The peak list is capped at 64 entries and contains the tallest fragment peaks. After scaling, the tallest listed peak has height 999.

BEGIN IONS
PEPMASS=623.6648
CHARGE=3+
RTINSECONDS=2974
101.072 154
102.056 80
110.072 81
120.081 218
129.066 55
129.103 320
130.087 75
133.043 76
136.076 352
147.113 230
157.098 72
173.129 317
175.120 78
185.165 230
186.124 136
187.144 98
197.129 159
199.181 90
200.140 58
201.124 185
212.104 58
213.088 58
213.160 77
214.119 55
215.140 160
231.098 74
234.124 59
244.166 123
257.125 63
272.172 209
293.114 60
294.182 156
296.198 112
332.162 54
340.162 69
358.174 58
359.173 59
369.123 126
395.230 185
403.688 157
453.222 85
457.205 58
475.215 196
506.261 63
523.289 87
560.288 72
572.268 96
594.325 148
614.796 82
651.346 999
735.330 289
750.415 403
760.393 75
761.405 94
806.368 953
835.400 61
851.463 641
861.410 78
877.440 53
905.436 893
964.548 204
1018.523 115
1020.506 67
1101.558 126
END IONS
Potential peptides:
1. KGSSDPYAVITVGAQTFK	0.99
Molecular formula: C84H133N21O27 | Precursor error: +2.5 ppm | Share of listed intensity explained: 82% | Backbone bonds with an ion: 14 of 17 | Protein match: Extended synaptotagmin-2-A-like isoform X1 (LOC116301742, A0A6P8IIN0) | Residues: 341-358 | Measured neutral mass: 1867.973 Da | Residues the ladder does not order: K1-G2, S3-D5
Fragment matches:
m/z 147.113: y1+
m/z 294.182: y2+
m/z 395.230: y3+
m/z 523.289: y4+
m/z 594.325: y5+
m/z 651.346: y6+
m/z 750.415: y7+
m/z 851.463: y8+
m/z 964.548: y9+
m/z 186.124: b2+
m/z 475.215: b5+
m/z 572.268: b6+
m/z 735.330: b7+
m/z 806.368: b8+
m/z 403.688: b8++
m/z 905.436: b9+
m/z 453.222: b9++
m/z 1018.523: b10+
m/z 560.288: b11++
m/z 129.103: y1-H2O+
m/z 130.087: y1-NH3+
m/z 506.261: y4-NH3+
m/z 457.205: b5-H2O+
m/z 1101.558: b11-H2O+
m/z 877.440: a9+
m/z 129.066: GA internal
m/z 157.098: VG internal
m/z 173.129: TV-CO internal
m/z 185.165: VI-CO internal
m/z 187.144: IT-CO internal
m/z 197.129: IT-H2O internal
m/z 201.124: TV internal
m/z 213.088: DP internal
m/z 213.160: VI internal
m/z 215.140: IT internal
m/z 257.125: GAQ internal
m/z 332.162: PYA internal
m/z 358.174: GAQT internal
m/z 101.072: imm. Q
m/z 120.081: imm. F
m/z 136.076: imm. Y

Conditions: Source organism: Actinia fragacea. The sample: extract: SDT buffer protein extract, trypsin digest. The peptides result from digestion with trypsin. Spectra from Q Exactive HF, fragmentation method HCD.